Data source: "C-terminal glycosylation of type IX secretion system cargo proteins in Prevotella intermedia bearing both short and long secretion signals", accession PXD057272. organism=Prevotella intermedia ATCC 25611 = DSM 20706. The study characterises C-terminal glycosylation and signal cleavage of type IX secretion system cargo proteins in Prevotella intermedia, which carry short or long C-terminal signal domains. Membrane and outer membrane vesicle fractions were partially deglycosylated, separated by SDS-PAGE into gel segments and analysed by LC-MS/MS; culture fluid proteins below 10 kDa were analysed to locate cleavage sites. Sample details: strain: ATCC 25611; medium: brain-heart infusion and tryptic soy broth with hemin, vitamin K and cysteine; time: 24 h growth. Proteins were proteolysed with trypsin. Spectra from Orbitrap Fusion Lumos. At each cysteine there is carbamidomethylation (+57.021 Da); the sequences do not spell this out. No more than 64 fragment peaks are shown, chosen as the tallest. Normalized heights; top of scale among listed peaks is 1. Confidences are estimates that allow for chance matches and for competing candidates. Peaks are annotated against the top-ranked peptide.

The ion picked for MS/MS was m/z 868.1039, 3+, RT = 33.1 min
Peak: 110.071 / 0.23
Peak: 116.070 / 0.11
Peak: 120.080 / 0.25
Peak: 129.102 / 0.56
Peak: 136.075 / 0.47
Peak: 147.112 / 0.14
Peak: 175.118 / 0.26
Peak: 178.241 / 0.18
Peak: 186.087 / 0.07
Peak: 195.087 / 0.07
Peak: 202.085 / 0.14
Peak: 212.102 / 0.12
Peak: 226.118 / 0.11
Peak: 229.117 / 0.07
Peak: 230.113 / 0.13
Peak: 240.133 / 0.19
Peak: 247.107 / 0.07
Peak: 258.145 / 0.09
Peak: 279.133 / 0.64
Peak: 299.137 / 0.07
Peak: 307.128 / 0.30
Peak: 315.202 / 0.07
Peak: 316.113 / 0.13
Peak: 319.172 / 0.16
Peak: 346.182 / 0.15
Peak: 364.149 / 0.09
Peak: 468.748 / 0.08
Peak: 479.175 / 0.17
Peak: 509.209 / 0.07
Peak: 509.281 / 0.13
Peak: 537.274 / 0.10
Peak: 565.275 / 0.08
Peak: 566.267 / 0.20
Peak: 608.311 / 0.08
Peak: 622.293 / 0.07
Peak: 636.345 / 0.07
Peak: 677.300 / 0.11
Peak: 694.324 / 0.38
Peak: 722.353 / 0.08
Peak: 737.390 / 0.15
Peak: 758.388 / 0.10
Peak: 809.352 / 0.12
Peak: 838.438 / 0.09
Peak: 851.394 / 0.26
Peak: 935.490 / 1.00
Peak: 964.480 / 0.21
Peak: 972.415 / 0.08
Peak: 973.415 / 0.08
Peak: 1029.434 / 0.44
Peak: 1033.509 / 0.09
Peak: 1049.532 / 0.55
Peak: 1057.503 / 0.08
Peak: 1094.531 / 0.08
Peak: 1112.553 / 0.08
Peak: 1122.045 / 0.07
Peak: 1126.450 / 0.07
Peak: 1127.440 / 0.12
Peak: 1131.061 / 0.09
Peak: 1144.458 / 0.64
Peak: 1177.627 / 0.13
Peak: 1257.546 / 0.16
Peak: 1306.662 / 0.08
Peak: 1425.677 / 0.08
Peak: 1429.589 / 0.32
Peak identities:
- 175.118: y1
- 636.345: y5
- 737.390: y6
- 838.438: y7
- 935.490: y8
- 1049.532: y9
- 1177.627: y10
- 1306.662: y11
- 1033.509: y18++
- 230.113: b3
- 537.274: b6
- 608.311: b7
- 722.353: b8
- 851.394: b9
- 964.480: b10
- 1425.677: b14
- 1122.045: y20-NH3++
- 212.102: b3-H2O
- 1094.531: b11-NH3
- 509.281: a6
- 240.133: int(SIG-H2O)
- 258.145: int(SIG)
- 110.071: Imm-H
- 120.080: Imm-F
- 136.075: Imm-Y
Proposed sequence: AASIGHANEIFGQEKNPTTYNLAR
Confidence in the match: 99%
PTMs: none | Molecular formula: C113H176N34O37 | Calculated mass: 2601.2936 Da | Bond coverage: 14 of 23 | Neutral mass: 2601.290 Da | Order not fixed by the main ion series: A1-S3, I4-H6, F11-Q13, Y20-A23